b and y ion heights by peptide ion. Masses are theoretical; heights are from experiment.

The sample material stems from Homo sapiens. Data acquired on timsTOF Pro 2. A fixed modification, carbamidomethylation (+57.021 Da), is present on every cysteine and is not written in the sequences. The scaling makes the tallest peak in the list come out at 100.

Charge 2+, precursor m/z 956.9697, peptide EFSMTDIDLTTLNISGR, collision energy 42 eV
mass_to_charge 277.118, h 63, assignment b(2)
mass_to_charge 319.172, h 61, assignment y(3)
mass_to_charge 364.150, h 93, assignment b(3)
mass_to_charge 432.257, h 38, assignment y(4)
mass_to_charge 495.191, h 90, assignment b(4)
mass_to_charge 546.299, h 79, assignment y(5)
mass_to_charge 596.238, h 56, assignment b(5)
mass_to_charge 659.383, h 56, assignment y(6)
mass_to_charge 711.265, h 57, assignment b(6)
mass_to_charge 760.431, h 100, assignment y(7)
mass_to_charge 824.349, h 12, assignment b(7)
mass_to_charge 861.479, h 45, assignment y(8)
mass_to_charge 939.376, h 12, assignment b(8)
mass_to_charge 974.563, h 55, assignment y(9)
mass_to_charge 1052.460, h 62, assignment b(9)
mass_to_charge 1089.590, h 15, assignment y(10)
mass_to_charge 1202.674, h 29, assignment y(11)
mass_to_charge 1317.701, h 12, assignment y(12)

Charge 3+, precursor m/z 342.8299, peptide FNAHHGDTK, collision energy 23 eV
mass_to_charge 248.160, h 77, assignment y(2)
mass_to_charge 279.138, h 43, assignment y(5)^2
mass_to_charge 363.187, h 33, assignment y(3)
mass_to_charge 383.186, h 43, assignment y(7)^2
mass_to_charge 420.209, h 58, assignment y(4)
mass_to_charge 440.207, h 38, assignment y(8)^2
mass_to_charge 557.268, h 100, assignment y(5)
mass_to_charge 694.327, h 38, assignment y(6)

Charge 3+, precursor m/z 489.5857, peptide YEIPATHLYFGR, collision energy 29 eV
mass_to_charge 293.113, h 15, assignment b(2)
mass_to_charge 379.209, h 44, assignment y(3)
mass_to_charge 396.711, h 37, assignment y(6)^2
mass_to_charge 447.235, h 31, assignment y(7)^2
mass_to_charge 482.754, h 32, assignment y(8)^2
mass_to_charge 531.280, h 100, assignment y(9)^2
mass_to_charge 542.272, h 59, assignment y(4)
mass_to_charge 587.822, h 25, assignment y(10)^2
mass_to_charge 652.343, h 13, assignment y(11)^2
mass_to_charge 655.356, h 16, assignment y(5)
mass_to_charge 792.415, h 39, assignment y(6)
mass_to_charge 893.463, h 20, assignment y(7)
mass_to_charge 964.500, h 7, assignment y(8)
mass_to_charge 1061.553, h 11, assignment y(9)

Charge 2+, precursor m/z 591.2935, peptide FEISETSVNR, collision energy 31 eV
mass_to_charge 277.118, h 90, assignment b(2)
mass_to_charge 289.162, h 19, assignment y(2)
mass_to_charge 388.230, h 36, assignment y(3)
mass_to_charge 390.202, h 40, assignment b(3)
mass_to_charge 475.262, h 65, assignment y(4)
mass_to_charge 477.234, h 17, assignment b(4)
mass_to_charge 576.310, h 73, assignment y(5)
mass_to_charge 606.277, h 11, assignment b(5)
mass_to_charge 705.353, h 82, assignment y(6)
mass_to_charge 707.325, h 19, assignment b(6)
mass_to_charge 792.385, h 100, assignment y(7)
mass_to_charge 905.469, h 83, assignment y(8)
mass_to_charge 1034.511, h 27, assignment y(9)

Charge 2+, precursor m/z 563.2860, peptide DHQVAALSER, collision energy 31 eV
mass_to_charge 253.093, h 78, assignment b(2)
mass_to_charge 381.152, h 66, assignment b(3)
mass_to_charge 480.220, h 47, assignment b(4)
mass_to_charge 504.278, h 32, assignment y(4)
mass_to_charge 551.257, h 18, assignment b(5)
mass_to_charge 575.315, h 58, assignment y(5)
mass_to_charge 622.294, h 21, assignment b(6)
mass_to_charge 646.352, h 100, assignment y(6)
mass_to_charge 735.378, h 36, assignment b(7)
mass_to_charge 745.420, h 49, assignment y(7)
mass_to_charge 873.479, h 53, assignment y(8)
mass_to_charge 951.453, h 31, assignment b(9)

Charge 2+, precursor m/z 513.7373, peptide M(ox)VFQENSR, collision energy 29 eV
mass_to_charge 394.180, h 53, assignment b(3)
mass_to_charge 505.237, h 44, assignment y(4)
mass_to_charge 633.295, h 100, assignment y(5)
mass_to_charge 780.363, h 69, assignment y(6)
mass_to_charge 879.432, h 14, assignment y(7)